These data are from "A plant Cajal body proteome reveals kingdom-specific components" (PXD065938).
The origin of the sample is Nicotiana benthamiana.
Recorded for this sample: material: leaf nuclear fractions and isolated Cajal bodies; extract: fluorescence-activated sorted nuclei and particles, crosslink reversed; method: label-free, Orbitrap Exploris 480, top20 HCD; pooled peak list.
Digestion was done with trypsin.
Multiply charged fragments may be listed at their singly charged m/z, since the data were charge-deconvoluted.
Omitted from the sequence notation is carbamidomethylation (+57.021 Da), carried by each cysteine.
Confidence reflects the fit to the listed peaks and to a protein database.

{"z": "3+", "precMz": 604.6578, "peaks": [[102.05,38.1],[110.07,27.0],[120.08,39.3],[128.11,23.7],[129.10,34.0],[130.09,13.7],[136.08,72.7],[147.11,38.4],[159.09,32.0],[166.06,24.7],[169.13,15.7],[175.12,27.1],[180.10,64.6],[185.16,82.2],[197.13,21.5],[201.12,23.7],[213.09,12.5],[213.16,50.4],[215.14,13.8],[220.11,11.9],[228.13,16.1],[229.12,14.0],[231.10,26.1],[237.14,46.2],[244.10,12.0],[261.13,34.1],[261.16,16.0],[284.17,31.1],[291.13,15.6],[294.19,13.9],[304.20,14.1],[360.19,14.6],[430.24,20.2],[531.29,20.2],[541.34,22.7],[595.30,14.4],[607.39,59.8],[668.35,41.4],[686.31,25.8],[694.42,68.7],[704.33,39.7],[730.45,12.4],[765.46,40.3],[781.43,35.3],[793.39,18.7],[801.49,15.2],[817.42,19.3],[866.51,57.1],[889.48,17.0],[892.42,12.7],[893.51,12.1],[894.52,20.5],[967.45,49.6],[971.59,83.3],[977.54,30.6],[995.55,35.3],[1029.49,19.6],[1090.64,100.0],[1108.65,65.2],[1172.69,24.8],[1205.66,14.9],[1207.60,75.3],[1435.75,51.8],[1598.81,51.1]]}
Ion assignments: imm(E) = 102.05, imm(H) = 110.07, y1-H2O = 129.10, y1-NH3 = 130.09, y1 = 147.11, b2-CH4SO = 197.13, b2 = 261.13, y2 = 284.17, y5²⁺ = 304.20, b3 = 360.19, y5 = 607.39, b6-H2O = 686.31, y6 = 694.42, b6 = 704.33, y7 = 765.46, y8 = 866.51, y9-H2O = 977.54, y9 = 995.55, b9-H2O = 1029.49, y10-H2O = 1090.64, y10 = 1108.65, y13-NH3 = 1435.75
Match: LM(+15.99)VQDTLETASPLIHK
ID confidence: uncertain, 50%
Other possibilities: LM(+15.99)VQDTLETASPIIHK (uncertain, 50%)
Precursor neutral mass: 1810.952 Da